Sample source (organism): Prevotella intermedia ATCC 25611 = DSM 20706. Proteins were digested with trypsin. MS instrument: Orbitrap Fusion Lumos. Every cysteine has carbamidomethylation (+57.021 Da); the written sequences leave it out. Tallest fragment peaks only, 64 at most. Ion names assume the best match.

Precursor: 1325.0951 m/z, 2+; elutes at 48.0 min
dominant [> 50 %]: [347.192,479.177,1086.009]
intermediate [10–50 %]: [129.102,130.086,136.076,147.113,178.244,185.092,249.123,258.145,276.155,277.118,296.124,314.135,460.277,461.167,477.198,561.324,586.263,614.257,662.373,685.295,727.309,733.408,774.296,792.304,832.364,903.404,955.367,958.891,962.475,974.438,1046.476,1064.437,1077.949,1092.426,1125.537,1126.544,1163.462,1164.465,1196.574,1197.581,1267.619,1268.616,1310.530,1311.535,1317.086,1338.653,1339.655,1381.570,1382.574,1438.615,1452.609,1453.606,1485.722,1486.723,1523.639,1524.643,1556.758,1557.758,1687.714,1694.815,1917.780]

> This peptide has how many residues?
The peptide is 24 residues long.

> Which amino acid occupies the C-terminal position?
It is lysine (K).

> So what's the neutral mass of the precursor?
The m/z less the proton mass (1.00728), all multiplied by 2, is 2648.176 Da.

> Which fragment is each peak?
129.102 = y1-H2O | 130.086 = y1-NH3 | 136.076 = immonium Y | 147.113 = y1 | 185.092 = PS internal | 258.145 = y2-H2O | 276.155 = y2 | 296.124 = PSE-H2O internal | 314.135 = PSE internal | 347.192 = y3 | 460.277 = y4 | 477.198 = PSEY internal | 561.324 = y5 | 614.257 = PSEYH internal | 662.373 = y6 | 685.295 = PSEYHA internal | 727.309 = b13(2+) | 733.408 = y7 | 958.891 = b17(2+) | 962.475 = y9 | 1125.537 = y10 | 1164.465 = b10 | 1196.574 = y11 | 1267.619 = y12 | 1268.616 = y12 13C | 1311.535 = b11 | 1338.653 = y13 | 1339.655 = y13 13C | 1382.574 = b12 | 1453.606 = b13 | 1485.722 = y14 | 1524.643 = b14 | 1556.758 = y15 | 1687.714 = b15

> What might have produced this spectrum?
YSNDPSEYHAFAAAYNDATTIAEK (prob. 0.99)